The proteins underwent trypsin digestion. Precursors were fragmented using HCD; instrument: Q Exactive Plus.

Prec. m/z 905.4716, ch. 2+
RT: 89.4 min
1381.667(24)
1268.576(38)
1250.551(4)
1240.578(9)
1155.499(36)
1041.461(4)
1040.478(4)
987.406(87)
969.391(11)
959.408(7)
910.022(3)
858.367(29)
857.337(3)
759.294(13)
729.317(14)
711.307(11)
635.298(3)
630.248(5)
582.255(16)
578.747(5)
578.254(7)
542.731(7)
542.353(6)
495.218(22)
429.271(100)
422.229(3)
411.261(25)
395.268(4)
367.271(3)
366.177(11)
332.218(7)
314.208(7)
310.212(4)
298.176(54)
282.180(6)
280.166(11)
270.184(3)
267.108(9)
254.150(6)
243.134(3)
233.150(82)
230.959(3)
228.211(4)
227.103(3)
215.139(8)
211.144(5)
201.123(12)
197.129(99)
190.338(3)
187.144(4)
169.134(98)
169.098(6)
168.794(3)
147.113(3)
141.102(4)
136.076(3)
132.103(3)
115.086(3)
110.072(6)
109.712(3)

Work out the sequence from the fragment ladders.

Converting the precursor at m/z 905.4716 (2+) to neutral mass gives 1808.929 Da.

The y ladder begins at 19.018 (water plus a proton) and is read from the C-terminus:
y1 132.103: +113.085 = L/I
y2 233.150: +101.047 = T
y3 332.218: +99.068 = V
y4 429.271: +97.053 = P
y5 542.353: +113.082 = L/I
Taking the last y ion from MH+ leaves 1267.58 = residues not identified by this step

Beginning at a proton (1.007), read the b ions from the N-terminus:
b? 366.177: +365.170 = residues not identified by this step
b? 495.218: +129.041 = E
b? 582.255: +87.037 = S
b? 729.317: +147.062 = F
b? 858.367: +129.050 = E
b? 987.406: +129.039 = E
b? 1155.499: +168.093 = a gap (could be A + P, in either order)
b? 1268.576: +113.077 = L/I
b? 1381.667: +113.091 = L/I

That gives [gap 365.170]ESFEE[gap 168.093]LLPVTL; these steps do not settle the rest. L stands for leucine or isoleucine, which have the same mass.

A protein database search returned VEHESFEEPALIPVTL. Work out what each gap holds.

365.170 = VEH (calculated 365.170)
168.093 = PA (calculated 168.090)
Its calculated mass is 1808.920 Da, and the precursor gives 1808.929.

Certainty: very high, 99%
Peak assignments: y4 429.271, internal PV 197.129, internal PV-CO 169.134, b8 987.406, y2 233.150, internal PVT 298.176, b11 1268.576, b10 1155.499, b7 858.367, y4-H2O 411.261, b12 1381.667, b4 495.218, b5 582.255, b6 729.317, a2 201.123, b6-H2O 711.307, internal PVT-H2O 280.166, b3 366.177, b8-H2O 969.391, internal EH 267.108, a11 1240.578, y2-H2O 215.139, b10^2 578.254, b9^2 542.731, a8 959.408, y3-H2O 314.208, y3 332.218, internal PAL 282.180, internal PA 169.098, imm H 110.072, y5 542.353, internal IP 211.144, internal PA-CO 141.102, b11-H2O 1250.551, internal PALI 395.268, internal IPV 310.212, internal EP 227.103, y1 132.103